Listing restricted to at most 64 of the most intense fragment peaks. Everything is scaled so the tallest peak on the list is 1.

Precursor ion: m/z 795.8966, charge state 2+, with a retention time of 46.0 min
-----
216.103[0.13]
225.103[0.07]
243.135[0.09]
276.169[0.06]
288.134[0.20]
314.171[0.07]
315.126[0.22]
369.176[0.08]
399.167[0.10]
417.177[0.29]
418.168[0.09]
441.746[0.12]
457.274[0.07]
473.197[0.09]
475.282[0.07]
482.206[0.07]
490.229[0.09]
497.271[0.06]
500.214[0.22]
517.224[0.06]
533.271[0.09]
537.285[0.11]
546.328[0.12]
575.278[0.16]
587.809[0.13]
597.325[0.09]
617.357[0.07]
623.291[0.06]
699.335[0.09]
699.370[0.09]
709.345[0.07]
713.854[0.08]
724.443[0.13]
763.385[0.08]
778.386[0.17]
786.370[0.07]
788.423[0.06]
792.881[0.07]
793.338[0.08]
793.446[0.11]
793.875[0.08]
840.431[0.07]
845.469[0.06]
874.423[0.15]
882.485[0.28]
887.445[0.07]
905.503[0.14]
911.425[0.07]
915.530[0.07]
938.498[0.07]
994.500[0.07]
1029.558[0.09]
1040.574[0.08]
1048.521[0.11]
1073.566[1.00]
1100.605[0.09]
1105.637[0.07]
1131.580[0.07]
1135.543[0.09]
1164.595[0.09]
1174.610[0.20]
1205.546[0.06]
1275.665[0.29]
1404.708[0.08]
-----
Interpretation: WETTPMDIAAQISK
Estimated probability: 0.99
Other candidates: none
Calculated monoisotopic mass: 1589.7759 Da | Mass error: +1.7 ppm | Bond coverage: 8 of 13 | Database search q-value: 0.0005 | Measured neutral mass: 1589.779 Da | Stretches of unproven order: P5-M6, D7-I8, Q11-K14
Peak annotations:
mz,ion
288.134,a2
399.167,b3-H2O
417.177,b3
457.274,y4-H2O
475.282,y4
500.214,b4-H2O
537.285,y10 2+
546.328,y5
587.809,y11 2+
617.357,y6
845.469,y8
1073.566,y10
1174.610,y11
1275.665,y12
1404.708,y13

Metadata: In terms of species, the sample is from Arabidopsis thaliana. The proteins were cleaved with trypsin. Which instrument? maXis.